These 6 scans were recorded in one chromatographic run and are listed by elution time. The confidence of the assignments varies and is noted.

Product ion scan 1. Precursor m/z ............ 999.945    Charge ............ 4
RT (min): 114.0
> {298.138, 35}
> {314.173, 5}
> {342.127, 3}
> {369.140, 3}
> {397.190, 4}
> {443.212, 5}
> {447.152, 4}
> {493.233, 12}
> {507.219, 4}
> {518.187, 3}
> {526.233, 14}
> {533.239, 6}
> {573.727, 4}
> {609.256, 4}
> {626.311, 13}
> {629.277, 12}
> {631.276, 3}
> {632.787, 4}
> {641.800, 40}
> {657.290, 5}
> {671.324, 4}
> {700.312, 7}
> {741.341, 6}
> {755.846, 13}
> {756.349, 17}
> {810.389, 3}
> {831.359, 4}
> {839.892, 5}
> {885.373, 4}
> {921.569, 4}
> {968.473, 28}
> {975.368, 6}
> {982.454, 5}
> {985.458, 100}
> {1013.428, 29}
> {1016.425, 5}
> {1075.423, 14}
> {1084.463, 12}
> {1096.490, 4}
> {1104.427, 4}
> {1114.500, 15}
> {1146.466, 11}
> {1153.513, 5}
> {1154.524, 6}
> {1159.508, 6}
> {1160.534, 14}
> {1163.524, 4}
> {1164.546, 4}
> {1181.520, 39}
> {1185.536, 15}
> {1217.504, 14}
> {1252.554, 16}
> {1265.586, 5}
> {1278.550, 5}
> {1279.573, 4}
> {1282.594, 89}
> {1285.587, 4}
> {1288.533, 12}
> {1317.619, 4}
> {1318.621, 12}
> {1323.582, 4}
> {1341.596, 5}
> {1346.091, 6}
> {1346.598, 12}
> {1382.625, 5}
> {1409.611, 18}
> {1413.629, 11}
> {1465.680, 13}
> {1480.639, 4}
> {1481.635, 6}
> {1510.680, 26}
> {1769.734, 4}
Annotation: 626.311 = y5, 741.341 = y6 +D, 985.458 = y8 +PF, 493.233 = y8++, 1114.500 = y9 +E, 1185.536 = y10 +A, 1282.594 = y11 +P, 641.800 = y11++, 1413.629 = y12 +M, 1510.680 = y13 +P, 755.846 = y13++, 314.173 = b3 +LEA, 443.212 = b4 +E, 629.277 = b6 +GE, 700.312 = b7 +A, 831.359 = b8 +M, 1075.423 = b10 +ED, 1146.466 = b11 +A, 1217.504 = b12 +A, 1288.533 = b13 +A, 1096.490 = y9-H2O, 632.787 = y11-H2O++, 1013.428 = b21-H2O++, 298.138 = int PAE, 397.190 = int APMP, 447.152 = int AMED, 526.233 = int PMPAE, 657.290 = int PAEPFD, 756.349 = y13++ isotope
Potential peptides:
#1 LEAEGEAMEDAAAPGDDRGGTQELAPMPAEPFDNTTYK via the M+2 peak | 0.85
Monoisotopic mass: 3993.7521 Da
Explained intensity: 63%
Measured neutral mass: 3995.751 Da (M+2 peak)
Order taken from the database: L1-A3, G5-E6, E9-D10, P14-A25, P31-F32, N34-K38

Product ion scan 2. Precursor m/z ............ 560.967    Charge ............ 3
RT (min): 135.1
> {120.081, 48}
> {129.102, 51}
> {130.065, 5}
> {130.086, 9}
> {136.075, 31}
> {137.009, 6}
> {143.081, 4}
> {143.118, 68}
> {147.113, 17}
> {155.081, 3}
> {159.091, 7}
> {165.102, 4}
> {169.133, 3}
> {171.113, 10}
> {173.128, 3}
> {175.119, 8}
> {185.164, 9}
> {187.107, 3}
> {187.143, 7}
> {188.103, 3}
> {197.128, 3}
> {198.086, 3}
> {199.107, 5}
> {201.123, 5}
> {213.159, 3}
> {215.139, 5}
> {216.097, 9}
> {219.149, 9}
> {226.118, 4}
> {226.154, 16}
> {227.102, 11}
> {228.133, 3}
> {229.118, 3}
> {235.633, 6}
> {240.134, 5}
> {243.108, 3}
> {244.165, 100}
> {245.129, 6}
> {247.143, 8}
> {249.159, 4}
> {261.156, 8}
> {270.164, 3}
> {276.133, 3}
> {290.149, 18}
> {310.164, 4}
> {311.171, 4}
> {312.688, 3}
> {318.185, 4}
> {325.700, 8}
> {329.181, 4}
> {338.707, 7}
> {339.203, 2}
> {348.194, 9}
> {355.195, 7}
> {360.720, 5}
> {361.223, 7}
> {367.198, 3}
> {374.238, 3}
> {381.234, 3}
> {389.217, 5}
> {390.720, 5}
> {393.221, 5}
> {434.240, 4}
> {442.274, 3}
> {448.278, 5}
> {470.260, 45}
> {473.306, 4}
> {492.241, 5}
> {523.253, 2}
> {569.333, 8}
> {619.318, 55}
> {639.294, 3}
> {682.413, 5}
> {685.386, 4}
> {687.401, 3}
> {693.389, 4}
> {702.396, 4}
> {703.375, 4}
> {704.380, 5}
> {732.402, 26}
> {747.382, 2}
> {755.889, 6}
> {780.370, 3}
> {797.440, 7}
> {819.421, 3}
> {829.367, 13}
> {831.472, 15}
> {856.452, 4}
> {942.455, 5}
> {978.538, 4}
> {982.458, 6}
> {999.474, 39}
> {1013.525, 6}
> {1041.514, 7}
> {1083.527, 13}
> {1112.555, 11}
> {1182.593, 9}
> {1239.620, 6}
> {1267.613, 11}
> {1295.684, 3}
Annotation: 147.113 = y1 +K, 244.165 = y2 +P, 187.107 = y3++ +E, 470.260 = y4 +P, 235.633 = y4++, 569.333 = y5 +V, 682.413 = y6 +L, 819.421 = y7 +D[Cation:Na], 1083.527 = y9 +TY, 1182.593 = y10 +V, 1295.684 = y11 +L, 755.889 = y13++ +NT, 171.113 = b2 +GI, 999.474 = b9, 1112.555 = b10 +L, 129.102 = y1-H2O, 130.086 = y1-NH3, 226.154 = y2-H2O, 355.195 = y3-H2O, 747.382 = y13-NH3++, 143.118 = a2, 169.133 = int VP-CO, 173.128 = int VT-CO, 185.164 = int LV-CO, 187.143 = int TL-CO, 188.103 = int NT-CO, 197.128 = int VP, 198.086 = int NT-H2O, 199.107 = int PE-CO, 201.123 = int VT, 213.159 = int LV, 215.139 = int TL, 216.097 = int NT, 227.102 = int PE, 228.133 = int IN, 311.171 = int INT-H2O, 329.181 = int INT, 136.075 = imm Y
Potential peptides:
#1 GINTLVTYDLVPEPK plus a sodium ion in place of a proton (+21.982 Da), site not determined | 0.90
Measured neutral mass: 1679.879 Da

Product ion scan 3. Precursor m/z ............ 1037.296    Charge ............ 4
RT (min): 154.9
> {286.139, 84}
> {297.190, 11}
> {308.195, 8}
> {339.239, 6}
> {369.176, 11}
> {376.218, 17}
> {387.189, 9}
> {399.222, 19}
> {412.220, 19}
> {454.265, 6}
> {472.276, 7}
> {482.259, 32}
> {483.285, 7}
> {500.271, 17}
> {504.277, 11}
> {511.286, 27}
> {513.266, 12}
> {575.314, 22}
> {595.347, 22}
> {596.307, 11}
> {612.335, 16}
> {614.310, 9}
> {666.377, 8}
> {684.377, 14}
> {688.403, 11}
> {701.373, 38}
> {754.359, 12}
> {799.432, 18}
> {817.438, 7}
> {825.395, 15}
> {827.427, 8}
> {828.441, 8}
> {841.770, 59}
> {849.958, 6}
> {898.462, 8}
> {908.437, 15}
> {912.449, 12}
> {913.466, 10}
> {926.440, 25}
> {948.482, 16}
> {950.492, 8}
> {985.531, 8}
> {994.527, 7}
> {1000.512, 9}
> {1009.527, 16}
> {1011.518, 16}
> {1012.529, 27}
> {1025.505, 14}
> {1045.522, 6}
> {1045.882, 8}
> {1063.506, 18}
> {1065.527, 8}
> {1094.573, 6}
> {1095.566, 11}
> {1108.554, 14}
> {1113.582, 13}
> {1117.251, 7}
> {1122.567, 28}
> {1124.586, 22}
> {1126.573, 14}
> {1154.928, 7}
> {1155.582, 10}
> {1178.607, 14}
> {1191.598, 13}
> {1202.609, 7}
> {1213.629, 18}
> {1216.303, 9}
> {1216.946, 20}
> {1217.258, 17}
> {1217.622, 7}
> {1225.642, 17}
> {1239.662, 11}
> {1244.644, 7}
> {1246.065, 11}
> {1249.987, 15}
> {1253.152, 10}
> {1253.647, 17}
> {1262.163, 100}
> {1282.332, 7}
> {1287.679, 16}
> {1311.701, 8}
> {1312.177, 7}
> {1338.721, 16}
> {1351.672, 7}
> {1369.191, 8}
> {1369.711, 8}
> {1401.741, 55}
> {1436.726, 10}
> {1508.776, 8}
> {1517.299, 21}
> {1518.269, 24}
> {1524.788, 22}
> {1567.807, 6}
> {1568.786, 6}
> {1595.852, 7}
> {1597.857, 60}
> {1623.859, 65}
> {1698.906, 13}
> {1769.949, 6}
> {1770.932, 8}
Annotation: 376.218 = y3 +TQK, 504.277 = y4 +Q, 575.314 = y5 +A, 688.403 = y6 +I, 817.438 = y7 +E, 948.482 = y8 +M, 1063.506 = y9 +D, 1191.598 = y10 +K, 596.307 = y10++, 1401.741 = y12 +PI, 701.373 = y12++, 1597.857 = y14 +PV, 799.432 = y14++, 1698.906 = y15 +T, 849.958 = y15++, 1769.949 = y16 +A, 1000.512 = y18++ +TE, 1108.554 = y20++ +SE, 1213.629 = y22++ +PL, 1262.163 = y23++ +P, 841.770 = y23+++, 1311.701 = y24++ +V, 1369.191 = y25++ +D, 1517.299 = y28++ +PAK, 1567.807 = y29++ +T, 1154.928 = y32+++ +NN[Deamidated]V, 1178.607 = y33+++ +A, 1216.303 = y34+++ +L, 1249.987 = y35+++ +T, 1287.679 = y36+++ +L, 286.139 = b3 +DGI, 399.222 = b4 +L, 500.271 = b5 +T, 913.466 = b9, 1012.529 = b10 +V, 1113.582 = b11 +T, 1524.788 = b15, 1623.859 = b16 +V, 1124.586 = b22++, 1253.152 = y23-H2O++, 1253.647 = y23-NH3++, 1508.776 = y28-NH3++, 482.259 = b5-H2O, 595.347 = b6-H2O, 666.377 = b7-H2O, 994.527 = b10-H2O, 1095.566 = b11-H2O, 472.276 = a5, 1595.852 = a16, 297.190 = int PAK, 308.195 = int PPL, 339.239 = int PIK, 412.220 = int PAKD, 454.265 = int PIKD, 511.286 = int PAKDV
Potential peptides:
#1 DGILTLANN[Deamidated]VTPAKDVPPLSETEATPVPIKDMEIAQTQK | 0.90
#2 DGILTLAN[Deamidated]NVTPAKDVPPLSETEATPVPIKDMEIAQTQK | 0.10
The peaks do not settle the modification site.
Monoisotopic mass: 4145.1454 Da
Explained intensity: 68%
Measured neutral mass: 4145.155 Da
Order taken from the database: D1-I3, N8-N9, P12-K14, P18-L19, S20-E21, P26-V27, P28-I29, T37-K39

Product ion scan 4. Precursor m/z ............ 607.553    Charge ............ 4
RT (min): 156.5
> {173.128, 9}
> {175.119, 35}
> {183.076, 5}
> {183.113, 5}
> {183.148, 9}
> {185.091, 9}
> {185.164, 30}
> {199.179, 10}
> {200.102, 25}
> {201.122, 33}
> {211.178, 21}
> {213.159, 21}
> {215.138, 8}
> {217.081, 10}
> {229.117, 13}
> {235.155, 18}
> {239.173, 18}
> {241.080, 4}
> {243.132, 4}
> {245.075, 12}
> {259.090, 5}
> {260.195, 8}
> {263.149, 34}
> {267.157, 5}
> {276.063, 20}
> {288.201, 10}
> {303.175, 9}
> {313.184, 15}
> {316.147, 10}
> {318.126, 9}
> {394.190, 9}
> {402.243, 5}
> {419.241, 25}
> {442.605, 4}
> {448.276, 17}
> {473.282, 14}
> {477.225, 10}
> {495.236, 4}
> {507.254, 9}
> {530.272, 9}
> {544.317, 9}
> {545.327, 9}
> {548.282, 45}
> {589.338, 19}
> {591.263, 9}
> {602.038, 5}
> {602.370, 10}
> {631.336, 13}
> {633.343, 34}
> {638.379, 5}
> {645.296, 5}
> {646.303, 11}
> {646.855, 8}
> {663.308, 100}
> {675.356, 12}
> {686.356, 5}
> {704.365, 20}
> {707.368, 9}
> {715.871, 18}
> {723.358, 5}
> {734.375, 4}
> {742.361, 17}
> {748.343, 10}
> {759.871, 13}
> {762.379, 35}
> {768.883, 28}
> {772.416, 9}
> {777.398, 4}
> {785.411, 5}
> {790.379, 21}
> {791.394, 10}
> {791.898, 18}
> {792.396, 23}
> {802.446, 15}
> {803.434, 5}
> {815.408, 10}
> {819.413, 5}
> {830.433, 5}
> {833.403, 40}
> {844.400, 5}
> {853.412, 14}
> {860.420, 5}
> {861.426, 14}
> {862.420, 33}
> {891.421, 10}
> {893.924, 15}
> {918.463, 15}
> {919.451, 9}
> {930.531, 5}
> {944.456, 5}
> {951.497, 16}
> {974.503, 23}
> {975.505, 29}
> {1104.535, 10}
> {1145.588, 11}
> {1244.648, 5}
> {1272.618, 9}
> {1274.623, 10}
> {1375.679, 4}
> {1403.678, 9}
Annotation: 175.119 = y1 +R, 303.175 = y2 +Q, 402.243 = y3 +V, 473.282 = y4 +A, 544.317 = y5 +A, 675.356 = y6 +M, 790.379 = y7 +D, 918.463 = y8 +K, 975.505 = y9 +G, 1104.535 = y10 +E, 1403.678 = y12 +LW, 759.871 = y13++ +D, 318.126 = b3 +TTD, 1272.618 = y11-H2O, 185.091 = b2-H2O
Potential peptides:
#1 TTDIFQTVDLWEGKDMAAVQR via the M+3 peak | 0.85
Monoisotopic mass: 2423.1791 Da
Explained intensity: 15%
Measured neutral mass: 2426.183 Da (M+3 peak)
Order taken from the database: T1-D3, I4-V8, L10-W11

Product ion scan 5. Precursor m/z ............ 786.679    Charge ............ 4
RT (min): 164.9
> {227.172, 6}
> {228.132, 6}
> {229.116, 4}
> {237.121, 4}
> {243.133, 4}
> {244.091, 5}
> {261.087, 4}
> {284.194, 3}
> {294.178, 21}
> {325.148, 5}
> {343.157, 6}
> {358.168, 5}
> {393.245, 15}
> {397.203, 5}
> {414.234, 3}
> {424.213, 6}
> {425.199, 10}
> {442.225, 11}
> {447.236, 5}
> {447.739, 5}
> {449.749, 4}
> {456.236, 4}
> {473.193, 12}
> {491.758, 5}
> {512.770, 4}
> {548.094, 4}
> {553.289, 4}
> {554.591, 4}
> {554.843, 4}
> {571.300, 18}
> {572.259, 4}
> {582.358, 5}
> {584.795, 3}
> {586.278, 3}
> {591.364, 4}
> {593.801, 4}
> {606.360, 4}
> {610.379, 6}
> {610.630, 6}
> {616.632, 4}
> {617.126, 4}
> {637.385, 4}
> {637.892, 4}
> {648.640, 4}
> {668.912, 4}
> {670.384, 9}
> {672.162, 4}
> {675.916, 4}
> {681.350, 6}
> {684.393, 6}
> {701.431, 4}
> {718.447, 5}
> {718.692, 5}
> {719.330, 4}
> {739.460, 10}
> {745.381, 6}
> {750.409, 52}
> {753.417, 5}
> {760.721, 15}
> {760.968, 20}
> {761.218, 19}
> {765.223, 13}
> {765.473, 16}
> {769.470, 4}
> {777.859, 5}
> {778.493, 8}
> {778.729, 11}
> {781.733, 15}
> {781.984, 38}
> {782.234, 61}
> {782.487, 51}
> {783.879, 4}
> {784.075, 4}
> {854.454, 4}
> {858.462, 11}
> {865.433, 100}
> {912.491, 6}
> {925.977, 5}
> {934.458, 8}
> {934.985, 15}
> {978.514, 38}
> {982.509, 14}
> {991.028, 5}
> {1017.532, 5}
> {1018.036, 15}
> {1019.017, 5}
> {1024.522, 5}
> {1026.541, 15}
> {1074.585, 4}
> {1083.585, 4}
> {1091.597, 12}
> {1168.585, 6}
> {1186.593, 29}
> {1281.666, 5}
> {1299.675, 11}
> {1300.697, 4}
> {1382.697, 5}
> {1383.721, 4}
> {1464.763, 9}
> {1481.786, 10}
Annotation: 294.178 = y2 +FK, 393.245 = y3 +V, 606.360 = y5 +NV, 750.409 = y7 +GS, 865.433 = y8 +D, 978.514 = y9 +L, 1091.597 = y10 +L, 858.462 = y23+++, 1382.697 = b12, 1481.786 = b13 +V, 991.028 = b17++, 1026.541 = b18++ +A, 424.213 = y8-H2O++, 1074.585 = y10-NH3, 553.289 = b5-NH3, 681.350 = b6-NH3, 1024.522 = b9-NH3, 512.770 = b9-NH3++, 1464.763 = b13-NH3, 925.977 = b16-NH3++, 982.509 = b17-NH3++, 1017.532 = b18-H2O++, 1018.036 = b18-NH3++, 358.168 = int GSNV, 414.234 = int AQLT, 442.225 = int LEAQ
Potential peptides:
#1 QKLEAQLTENNIVKEELALLDGSNVVFK via the M+1 peak | 0.85
Monoisotopic mass: 3141.6921 Da
Explained intensity: 38%
Measured neutral mass: 3142.687 Da (M+1 peak)
Order taken from the database: Q1-A5, Q6-I12, K14-L17, G22-S23, N24-V25, F27-K28

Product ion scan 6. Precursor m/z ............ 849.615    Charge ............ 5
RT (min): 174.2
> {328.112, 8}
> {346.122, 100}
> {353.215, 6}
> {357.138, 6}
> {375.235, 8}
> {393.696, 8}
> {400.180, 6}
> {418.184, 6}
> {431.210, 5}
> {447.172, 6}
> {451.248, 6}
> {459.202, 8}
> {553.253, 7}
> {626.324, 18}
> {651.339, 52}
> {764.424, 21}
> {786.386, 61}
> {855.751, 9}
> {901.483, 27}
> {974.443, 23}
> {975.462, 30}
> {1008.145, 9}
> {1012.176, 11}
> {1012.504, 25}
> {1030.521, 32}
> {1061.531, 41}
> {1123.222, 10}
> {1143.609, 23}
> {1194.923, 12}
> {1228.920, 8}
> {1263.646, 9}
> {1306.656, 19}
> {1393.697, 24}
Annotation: 375.235 = y3 +ISR, 651.339 = y5 +FE, 764.424 = y6 +I, 901.483 = y7 +H, 451.248 = y7++, 1030.521 = y8 +E, 1143.609 = y9 +I, 1306.656 = y10 +Y, 1393.697 = y11 +S, 1012.504 = y25+++, 1061.531 = y26+++ +F, 1228.920 = y31+++, 346.122 = b3 +SEE, 459.202 = b4 +I, 328.112 = b3-H2O, 431.210 = a4
Potential peptides:
#1 SEEITTGSAWFSFLESHN[Deamidated]KLDKDNLSYIEHIFEISR | 0.30
#2 SEEITTGSAWFSFLESHNKLDKDNLSYIEHIFEISR via the M+1 peak | 0.25
#3 SEEITTGSAWFSFLESHNKLDKDN[Deamidated]LSYIEHIFEISR | 0.25
Measured neutral mass: 4243.039 Da

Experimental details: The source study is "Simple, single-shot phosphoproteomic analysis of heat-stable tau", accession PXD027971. Organisms in this study: Macaca mulatta and Rattus norvegicus. Sample details: material: dorsolateral prefrontal cortex; time: 25.3 years of age; age group: aged; extract: heat-stable fraction, total lysate (unenriched). The digest was prepared with trypsin. Instrument | Q Exactive.